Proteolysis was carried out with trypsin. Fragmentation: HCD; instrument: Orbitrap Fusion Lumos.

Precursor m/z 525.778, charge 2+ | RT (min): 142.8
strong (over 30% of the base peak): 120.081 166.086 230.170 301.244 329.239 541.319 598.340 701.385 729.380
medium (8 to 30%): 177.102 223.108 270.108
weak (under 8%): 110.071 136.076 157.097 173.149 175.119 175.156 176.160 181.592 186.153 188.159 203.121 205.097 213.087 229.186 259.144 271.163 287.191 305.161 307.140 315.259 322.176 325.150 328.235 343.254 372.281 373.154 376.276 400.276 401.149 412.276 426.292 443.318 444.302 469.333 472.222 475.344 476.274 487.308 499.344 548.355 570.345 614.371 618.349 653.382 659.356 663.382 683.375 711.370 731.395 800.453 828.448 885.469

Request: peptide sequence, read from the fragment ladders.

The precursor is at m/z 525.778, its charge is 2+, and its neutral mass is 1049.541 Da.

y series from the C-terminal end, starting value H2O + H+ (19.018):
y1 166.086: +147.068 = F
y2 223.108: +57.022 = G
y3 322.176: +99.068 = V
Step from the final y ion to the whole peptide (MH+): 728.37 = residues not identified by this step

We read the b series from the N-terminus, starting from a proton (1.007):
b1 329.239: +328.232 = V with the terminal +229.16
b2 426.292: +97.053 = P
b3 541.319: +115.027 = D
b4 598.340: +57.021 = G
b5 729.380: +131.040 = M
b6 828.448: +99.068 = V
b7 885.469: +57.021 = G
The last b ion falls 147.07 short of MH+ minus water, which corresponds to F

[TMT6plex]-VPDGMVGF is the matched peptide, and its calculated mass is 1049.542 Da.

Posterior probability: 99%
What each peak is:
* 598.340 = b4
* 329.239 = b1
* 701.385 = a5
* 729.380 = b5
* 166.086 = y1
* 230.170 = intact tag
* 301.244 = a1
* 541.319 = b3
* 120.081 = imm(F)
* 223.108 = y2
* 270.108 = internal-PDG
* 800.453 = a6
* 828.448 = b6
* 401.149 = internal-PDGM
* 157.097 = internal-VG
* 213.087 = internal-PD
* 426.292 = b2
* 711.370 = b5-H2O
* 885.469 = b7
* 570.345 = a4
* 205.097 = y2-H2O
* 322.176 = y3